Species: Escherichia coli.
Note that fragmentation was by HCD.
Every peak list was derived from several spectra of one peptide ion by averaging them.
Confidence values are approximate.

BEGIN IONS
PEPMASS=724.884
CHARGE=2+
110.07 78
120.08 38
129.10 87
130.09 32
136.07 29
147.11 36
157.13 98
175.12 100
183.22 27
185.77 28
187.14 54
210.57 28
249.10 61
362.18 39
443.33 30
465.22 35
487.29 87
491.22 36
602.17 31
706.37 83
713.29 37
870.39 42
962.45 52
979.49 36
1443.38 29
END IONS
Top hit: Q[Gln->pyro-Glu]HLELSRDIAQR
Certainty: high
Could also be: n/a
Modifications: cyclisation to pyroglutamate on Q1
Calculated mass: 1447.7532 Da
Source protein: Tryptophan--tRNA ligase (trpS, P00954)
Residues: 152-163
Taxon: Escherichia coli
Order taken from the database: Q1-H2, L5-D8, I9-Q11
Fragment ions:
- 175.12: y1
- 487.29: y4
- 249.10: b2
- 362.18: b3
- 491.22: b4
- 110.07: imm. H